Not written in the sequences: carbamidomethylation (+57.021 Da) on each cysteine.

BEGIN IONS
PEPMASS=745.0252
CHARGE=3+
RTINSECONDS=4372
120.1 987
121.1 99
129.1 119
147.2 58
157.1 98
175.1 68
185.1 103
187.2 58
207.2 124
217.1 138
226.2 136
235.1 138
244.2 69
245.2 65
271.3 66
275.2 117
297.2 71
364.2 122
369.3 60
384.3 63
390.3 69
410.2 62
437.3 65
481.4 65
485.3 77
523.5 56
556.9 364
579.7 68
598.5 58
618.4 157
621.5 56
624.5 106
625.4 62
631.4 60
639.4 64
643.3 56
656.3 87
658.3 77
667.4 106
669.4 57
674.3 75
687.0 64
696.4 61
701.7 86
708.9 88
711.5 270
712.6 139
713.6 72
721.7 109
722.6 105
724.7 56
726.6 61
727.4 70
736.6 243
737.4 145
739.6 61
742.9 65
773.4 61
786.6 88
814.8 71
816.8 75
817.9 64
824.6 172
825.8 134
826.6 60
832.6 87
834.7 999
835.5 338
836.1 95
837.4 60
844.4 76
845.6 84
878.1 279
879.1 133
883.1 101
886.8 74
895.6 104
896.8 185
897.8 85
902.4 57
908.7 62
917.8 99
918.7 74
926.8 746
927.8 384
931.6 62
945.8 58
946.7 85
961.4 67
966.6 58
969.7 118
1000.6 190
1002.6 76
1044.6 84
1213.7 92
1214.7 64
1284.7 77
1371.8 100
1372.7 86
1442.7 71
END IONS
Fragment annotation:
- 147.2: y1
- 275.2: y2
- 390.3: y3
- 624.5: y5
- 711.5: y6
- 824.6: y7
- 895.6: y8
- 966.6: y9
- 1213.7: y11
- 1284.7: y12
- 1371.8: y13
- 1442.7: y14
- 721.7: y14^2
- 834.7: y16^2
- 556.9: y16^3
- 878.1: y17^2
- 926.8: y18^2
- 618.4: y18^3
- 667.4: y19^3
- 235.1: b2
- 129.1: y1-H2O
- 217.1: b2-H2O
- 364.2: b3-H2O
- 773.4: b7-H2O
- 844.4: b8-H2O
- 207.2: a2
- 120.1: immonium F
- 712.6: y6+i
- 1214.7: y11+i
- 1372.7: y13+i
Best match: FSFPSPQASASCAALSSFDKK
Est. probability: 99%
Elemental formula: C99H149N25O32S
Backbone bonds with an ion: 16 of 20
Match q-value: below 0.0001
Source protein: Kelch repeat and K+ channel tetramerisation domain containing protein (TGME49_262150, S8F4L7)
Residues: 9-29
Organism: Toxoplasma gondii
Measured neutral mass: 2232.054 Da
Stretches of unproven order: F1-S2, P6-Q7, S11-C12, S17-F18

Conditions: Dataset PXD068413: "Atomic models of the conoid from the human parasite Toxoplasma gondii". Taxon: Toxoplasma gondii. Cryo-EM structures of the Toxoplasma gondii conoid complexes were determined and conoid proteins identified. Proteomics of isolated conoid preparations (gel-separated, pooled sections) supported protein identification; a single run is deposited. Protease: trypsin. Spectra were acquired on Orbitrap Eclipse. The fragment scans are low resolution (about ±0.5 m/z).